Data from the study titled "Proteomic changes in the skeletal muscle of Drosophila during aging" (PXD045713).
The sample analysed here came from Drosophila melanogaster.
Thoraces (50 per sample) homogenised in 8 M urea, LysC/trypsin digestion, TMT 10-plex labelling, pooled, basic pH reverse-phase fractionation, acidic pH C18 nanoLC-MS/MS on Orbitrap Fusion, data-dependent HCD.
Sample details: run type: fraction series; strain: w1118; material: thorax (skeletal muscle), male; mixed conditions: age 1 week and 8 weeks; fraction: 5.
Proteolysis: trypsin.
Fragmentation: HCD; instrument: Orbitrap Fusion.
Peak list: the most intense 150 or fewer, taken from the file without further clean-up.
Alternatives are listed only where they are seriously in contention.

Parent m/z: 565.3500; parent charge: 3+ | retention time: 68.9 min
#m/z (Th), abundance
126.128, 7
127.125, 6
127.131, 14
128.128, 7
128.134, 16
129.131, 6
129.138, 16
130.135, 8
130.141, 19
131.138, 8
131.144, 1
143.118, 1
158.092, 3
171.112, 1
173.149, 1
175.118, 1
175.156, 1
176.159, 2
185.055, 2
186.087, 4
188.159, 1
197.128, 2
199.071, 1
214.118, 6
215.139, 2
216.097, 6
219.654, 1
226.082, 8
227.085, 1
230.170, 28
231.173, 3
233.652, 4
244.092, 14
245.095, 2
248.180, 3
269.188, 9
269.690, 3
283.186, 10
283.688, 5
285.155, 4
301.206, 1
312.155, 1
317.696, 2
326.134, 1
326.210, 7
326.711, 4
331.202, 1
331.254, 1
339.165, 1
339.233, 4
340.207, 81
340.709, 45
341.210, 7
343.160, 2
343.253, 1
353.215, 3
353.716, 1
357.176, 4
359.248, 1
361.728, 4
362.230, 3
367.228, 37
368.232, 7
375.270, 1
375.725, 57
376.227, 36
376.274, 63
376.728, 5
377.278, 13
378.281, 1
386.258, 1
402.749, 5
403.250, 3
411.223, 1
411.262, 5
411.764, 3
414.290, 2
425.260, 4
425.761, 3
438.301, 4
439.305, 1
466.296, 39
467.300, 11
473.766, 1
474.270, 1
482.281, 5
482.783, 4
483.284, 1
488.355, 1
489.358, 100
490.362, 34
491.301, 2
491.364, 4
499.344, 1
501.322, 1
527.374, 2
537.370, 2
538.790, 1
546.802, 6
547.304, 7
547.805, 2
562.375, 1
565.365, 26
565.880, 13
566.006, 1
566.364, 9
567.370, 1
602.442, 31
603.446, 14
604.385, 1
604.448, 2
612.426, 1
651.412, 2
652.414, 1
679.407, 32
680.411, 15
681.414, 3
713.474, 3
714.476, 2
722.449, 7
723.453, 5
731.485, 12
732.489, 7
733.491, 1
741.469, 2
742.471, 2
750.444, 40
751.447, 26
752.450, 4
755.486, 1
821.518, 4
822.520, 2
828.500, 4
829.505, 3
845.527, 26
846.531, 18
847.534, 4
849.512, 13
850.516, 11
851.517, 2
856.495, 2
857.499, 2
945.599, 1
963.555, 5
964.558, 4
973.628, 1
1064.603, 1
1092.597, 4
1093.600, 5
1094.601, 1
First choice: [TMT6plex]-HVVNAVNEILK[TMT6plex]
Reliability: very strong, 99%
Modifications: a TMT 6/10/11-plex tag on the N-terminus and a TMT 6/10/11-plex tag on K11
Elemental formula: C71[13C]8H134N18[15N]2O20
Monoisotopic mass: 1693.0292 Da
Error: -0.6 ppm
Intensity explained: 88%
Bonds covered: 10 of 10
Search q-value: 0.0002
Source protein: transketolase (Tkt, Q9VHN7)
Order not shown by the fragments: none
Ions assigned: 126.128 tag reporter | 127.125 tag reporter | 127.131 tag reporter | 128.128 tag reporter | 128.134 tag reporter | 129.131 tag reporter | 129.138 tag reporter | 130.135 tag reporter | 130.141 tag reporter | 131.138 tag reporter | 131.144 tag reporter | 143.118 internal AV-CO | 158.092 internal NA-CO | 171.112 internal AV | 186.087 internal NA | 214.118 internal VN | 216.097 internal NE-CO | 226.082 internal NE-H2O | 227.085 internal NE-H2O M+1 | 230.170 tag ion | 231.173 tag ion M+1 | 233.652 b(2)++ | 244.092 internal NE | 245.095 internal NE M+1 | 283.186 b(3)++ | 283.688 b(3)++ M+1 | 285.155 internal VNA | 331.202 b(4)-H2O++ | 339.165 internal NEI-H2O | 339.233 a(1)+ | 340.207 b(4)++ | 340.709 b(4)++ M+1 | 341.210 b(4)++ M+2 | 343.160 internal VNE | 357.176 internal NEI | 359.248 y(1)-NH3+ | 367.228 b(1)+ | 368.232 b(1)+ M+1 | 375.725 b(5)++ | 376.227 b(5)++ M+1 | 376.274 y(1)+ | 376.728 b(5)++ M+2 | 377.278 y(1)+ M+1 | 378.281 y(1)+ M+2 | 425.260 b(6)++ | 425.761 b(6)++ M+1 | 438.301 a(2)+ | 439.305 a(2)+ M+1 | 466.296 b(2)+ | 467.300 b(2)+ M+1 | 473.766 b(7)-NH3++ | 474.270 b(7)-NH3++ M+1 | 482.281 b(7)++ | 482.783 b(7)++ M+1 | 483.284 b(7)++ M+2 | 489.358 y(2)+ | 490.362 y(2)+ M+1 | 491.364 y(2)+ M+2 | 537.370 a(3)+ | 546.802 b(8)++ | 547.304 b(8)++ M+1 | 547.805 b(8)++ M+2 | 602.442 y(3)+ | 603.446 y(3)+ M+1 | 604.448 y(3)+ M+2 | 651.412 a(4)+ | 652.414 a(4)+ M+1 | 679.407 b(4)+ | 680.411 b(4)+ M+1 | 681.414 b(4)+ M+2 | 713.474 y(4)-H2O+ | 714.476 y(4)-H2O+ M+1 | 722.449 a(5)+ | 723.453 a(5)+ M+1 | 731.485 y(4)+ | 732.489 y(4)+ M+1 | 733.491 y(4)+ M+2 | 750.444 b(5)+ | 751.447 b(5)+ M+1 | 752.450 b(5)+ M+2 | 821.518 a(6)+ | 822.520 a(6)+ M+1 | 828.500 y(5)-NH3+ | 829.505 y(5)-NH3+ M+1 | 845.527 y(5)+ | 846.531 y(5)+ M+1 | 847.534 y(5)+ M+2 | 849.512 b(6)+ | 850.516 b(6)+ M+1 | 851.517 b(6)+ M+2 | 963.555 b(7)+ | 964.558 b(7)+ M+1 | 1064.603 a(8)+ | 1092.597 b(8)+ | 1093.600 b(8)+ M+1 | 1094.601 b(8)+ M+2